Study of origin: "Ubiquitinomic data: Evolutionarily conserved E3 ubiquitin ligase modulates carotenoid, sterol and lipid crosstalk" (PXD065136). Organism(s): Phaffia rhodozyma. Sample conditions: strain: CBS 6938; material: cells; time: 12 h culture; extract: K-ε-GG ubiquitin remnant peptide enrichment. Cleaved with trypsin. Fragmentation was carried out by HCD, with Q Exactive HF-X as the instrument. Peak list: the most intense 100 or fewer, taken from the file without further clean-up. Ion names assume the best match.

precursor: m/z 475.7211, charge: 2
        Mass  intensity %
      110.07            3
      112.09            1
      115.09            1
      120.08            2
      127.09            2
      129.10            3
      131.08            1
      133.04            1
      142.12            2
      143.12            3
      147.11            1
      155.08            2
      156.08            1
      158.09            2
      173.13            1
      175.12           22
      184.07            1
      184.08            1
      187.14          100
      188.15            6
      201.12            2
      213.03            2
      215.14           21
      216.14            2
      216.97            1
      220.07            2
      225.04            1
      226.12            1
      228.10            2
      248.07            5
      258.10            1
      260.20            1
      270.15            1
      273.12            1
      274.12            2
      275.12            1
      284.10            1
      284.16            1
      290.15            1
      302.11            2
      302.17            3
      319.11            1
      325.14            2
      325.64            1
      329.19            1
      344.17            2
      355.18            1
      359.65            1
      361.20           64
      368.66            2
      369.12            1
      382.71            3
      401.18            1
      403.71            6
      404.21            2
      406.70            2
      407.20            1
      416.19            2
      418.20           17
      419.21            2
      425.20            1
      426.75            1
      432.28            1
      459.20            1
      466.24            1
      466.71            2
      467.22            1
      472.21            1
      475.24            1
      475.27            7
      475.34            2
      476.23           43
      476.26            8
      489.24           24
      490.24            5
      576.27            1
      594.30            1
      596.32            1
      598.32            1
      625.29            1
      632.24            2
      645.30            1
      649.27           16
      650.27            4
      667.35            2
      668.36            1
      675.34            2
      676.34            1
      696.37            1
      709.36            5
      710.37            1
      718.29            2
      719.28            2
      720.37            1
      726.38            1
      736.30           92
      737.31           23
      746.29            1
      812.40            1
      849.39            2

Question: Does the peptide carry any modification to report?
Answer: Yes, the peptide has carbamidomethylation on C4.

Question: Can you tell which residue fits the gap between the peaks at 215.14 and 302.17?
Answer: Between the peaks lies a gap of 87.03, matching serine (S), for which the residue mass is 87.03.

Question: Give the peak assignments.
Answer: 175.12 (y(1) +R); 290.15 (y(2) +D); 418.20 (y(4) +GA); 489.24 (y(5) +A); 649.27 (y(6) +C(cam)); 325.14 (y(6)^2); 736.30 (y(7) +S); 368.66 (y(7)^2); 849.39 (y(8) +L); 425.20 (y(8)^2); 215.14 (b(2) +TL); 302.17 (b(3) +S); 158.09 (y(1)-NH3); 273.12 (y(2)-NH3); 401.18 (y(4)-NH3); 472.21 (y(5)-NH3); 632.24 (y(6)-NH3); 718.29 (y(7)-H2O); 719.28 (y(7)-NH3); 359.65 (y(7)-H2O^2); 416.19 (y(8)-H2O^2); 284.16 (b(3)-H2O); 187.14 (a(2)); 466.71 (precursor-H2O^2); 173.13 (internal-LS-CO); 201.12 (internal-LS); 220.07 (internal-SC(cam)-CO); 248.07 (internal-SC(cam)); 319.11 (internal-SC(cam)A); 112.09 (imm R-NH3); 133.04 (imm C(cam)); 188.15 (a(2) iso1); 216.14 (b(2) iso1); 325.64 (y(6)^2 iso1); 419.21 (y(4) iso1); 467.22 (precursor-H2O^2 iso1); 490.24 (y(5) iso1); 650.27 (y(6) iso1); 737.31 (y(7) iso1)

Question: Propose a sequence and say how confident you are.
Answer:
1. TLSC(cam)AGADR - 0.99